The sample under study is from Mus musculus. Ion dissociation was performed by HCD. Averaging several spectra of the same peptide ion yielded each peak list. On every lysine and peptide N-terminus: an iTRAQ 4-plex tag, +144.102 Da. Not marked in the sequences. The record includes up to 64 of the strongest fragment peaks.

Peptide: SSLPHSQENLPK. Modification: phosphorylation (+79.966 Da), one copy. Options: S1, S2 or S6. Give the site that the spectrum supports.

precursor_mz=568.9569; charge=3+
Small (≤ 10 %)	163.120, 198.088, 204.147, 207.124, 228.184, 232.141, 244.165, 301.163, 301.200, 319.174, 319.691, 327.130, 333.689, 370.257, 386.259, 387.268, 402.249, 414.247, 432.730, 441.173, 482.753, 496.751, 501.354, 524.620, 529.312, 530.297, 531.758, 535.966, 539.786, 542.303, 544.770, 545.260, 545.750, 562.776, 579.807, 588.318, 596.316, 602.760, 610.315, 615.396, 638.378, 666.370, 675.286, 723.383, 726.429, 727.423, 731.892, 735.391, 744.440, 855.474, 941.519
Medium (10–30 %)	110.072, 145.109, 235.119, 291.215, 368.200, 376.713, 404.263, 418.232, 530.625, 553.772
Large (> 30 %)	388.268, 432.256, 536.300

Assigned site S6: SSLPHS(ph)QENLPK. The signal assigned to b2 at 319.174, b5++ at 333.689 and b3 at 432.256 is compatible with S6 and not with S2. A modification at S6 accounts for b2 at 319.174, b5++ at 333.689 and b3 at 432.256, whereas one at S1 does not.

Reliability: 99%
Assigned peaks: y1 = 291.215 | y2 = 388.268 | y3 = 501.354 | y4 = 615.396 | y5 = 744.440 | b1 = 232.141 | b2 = 319.174 | b3 = 432.256 | b4 = 529.312 | b5 = 666.370 | b5++ = 333.689 | b9++ = 602.760 | y2-H2O = 370.257 | y5-H2O = 726.429 | y6-NH3 = 855.474 | y7-H3PO4 = 941.519 | y9-H3PO4++ = 588.318 | b2-H2O = 301.163 | b3-H2O = 414.247 | b6-H3PO4 = 735.391 | b6-H3PO4++ = 368.200 | b8-H3PO4++ = 496.751 | b9-H3PO4++ = 553.772 | b10-H3PO4++ = 610.315 | a1 = 204.147 | a3 = 404.263 | a5 = 638.378 | precursor-H3PO4+++ = 536.300 | int. PH-CO = 207.124 | int. PH = 235.119 | immonium H = 110.072 | cleaved tag = 145.109 | y5-H2O 13C = 727.423